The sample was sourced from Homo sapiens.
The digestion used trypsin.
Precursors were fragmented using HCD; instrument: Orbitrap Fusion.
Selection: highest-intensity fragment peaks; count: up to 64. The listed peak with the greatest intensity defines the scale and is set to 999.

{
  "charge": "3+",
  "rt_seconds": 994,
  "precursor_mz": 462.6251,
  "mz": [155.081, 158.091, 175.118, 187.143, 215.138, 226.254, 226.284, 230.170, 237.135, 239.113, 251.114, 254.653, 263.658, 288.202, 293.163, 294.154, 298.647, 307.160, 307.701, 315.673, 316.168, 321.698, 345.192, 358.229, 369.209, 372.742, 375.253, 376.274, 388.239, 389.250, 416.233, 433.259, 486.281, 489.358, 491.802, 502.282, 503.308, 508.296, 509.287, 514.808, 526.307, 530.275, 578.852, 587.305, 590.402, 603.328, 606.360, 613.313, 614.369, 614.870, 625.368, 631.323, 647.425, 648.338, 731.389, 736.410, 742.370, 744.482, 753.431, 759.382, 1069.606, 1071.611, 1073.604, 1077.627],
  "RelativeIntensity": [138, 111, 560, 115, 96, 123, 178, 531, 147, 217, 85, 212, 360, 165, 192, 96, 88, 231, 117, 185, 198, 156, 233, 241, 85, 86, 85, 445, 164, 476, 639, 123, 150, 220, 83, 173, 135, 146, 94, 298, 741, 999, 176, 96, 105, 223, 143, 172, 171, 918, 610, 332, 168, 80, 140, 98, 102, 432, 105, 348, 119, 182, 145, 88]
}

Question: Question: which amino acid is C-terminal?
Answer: Lysine, K.

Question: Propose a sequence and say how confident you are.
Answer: [+229.1629]-QQRPGTIK[+229.1629] (confidence 0.99)

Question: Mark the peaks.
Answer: {"cleaved tag": 230.170, "b3^2": 321.698, "b1": 358.229, "y5^2": 372.742, "y1": 376.274, "b2": 486.281, "y2": 489.358, "y3": 590.402, "b3-NH3": 625.368, "y4": 647.425, "y5": 744.482}

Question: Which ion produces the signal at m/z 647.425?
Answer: m/z 647.425 corresponds to y4, i.e. the last 4 residues (GTIK), charge 1+.

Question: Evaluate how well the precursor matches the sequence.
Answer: The m/z should be 462.6258 in theory, so the error is -1.6 ppm.